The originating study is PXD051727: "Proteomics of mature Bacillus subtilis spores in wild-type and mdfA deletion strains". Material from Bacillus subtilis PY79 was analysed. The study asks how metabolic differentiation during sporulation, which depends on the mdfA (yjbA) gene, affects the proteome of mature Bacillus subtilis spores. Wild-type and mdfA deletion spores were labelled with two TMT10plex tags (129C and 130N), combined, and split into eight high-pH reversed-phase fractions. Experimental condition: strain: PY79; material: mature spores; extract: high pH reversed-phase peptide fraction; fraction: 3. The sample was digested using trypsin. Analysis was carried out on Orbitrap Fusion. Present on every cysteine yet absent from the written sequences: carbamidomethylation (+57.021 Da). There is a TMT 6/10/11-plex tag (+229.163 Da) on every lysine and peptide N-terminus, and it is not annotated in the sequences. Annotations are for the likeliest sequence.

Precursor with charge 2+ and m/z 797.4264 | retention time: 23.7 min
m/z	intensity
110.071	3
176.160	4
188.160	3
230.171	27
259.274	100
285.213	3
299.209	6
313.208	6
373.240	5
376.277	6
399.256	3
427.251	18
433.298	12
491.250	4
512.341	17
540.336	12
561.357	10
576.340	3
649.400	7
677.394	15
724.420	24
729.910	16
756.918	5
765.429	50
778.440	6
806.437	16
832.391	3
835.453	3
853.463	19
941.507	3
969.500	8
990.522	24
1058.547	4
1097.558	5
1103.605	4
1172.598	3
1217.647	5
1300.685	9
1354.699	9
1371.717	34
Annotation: 376.277 y1 +K; 433.298 y2 +G; 561.357 y3 +Q; 724.420 y4 +Y; 853.463 y5 +E; 990.522 y6 +H; 1103.605 y7 +I; 1217.647 y8 +N; 491.250 b2 +M(ox)N; 835.453 y5-H2O; 427.251 b2-CH4SO; 540.336 b3-CH4SO; 677.394 b4-CH4SO; 806.437 b5-CH4SO; 969.500 b6-CH4SO; 1097.558 b7-CH4SO; 576.340 a3; 765.429 p-CH4SO²⁺; 110.071 Imm-H; 230.171 whole tag
Call: M(ox)NIHEYQGK - firm
Calculated mass: 1592.8387 Da
Error: -0.3 ppm
Explained intensity: 52%
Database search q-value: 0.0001
Measured neutral mass: 1592.838 Da
Order taken from the database: none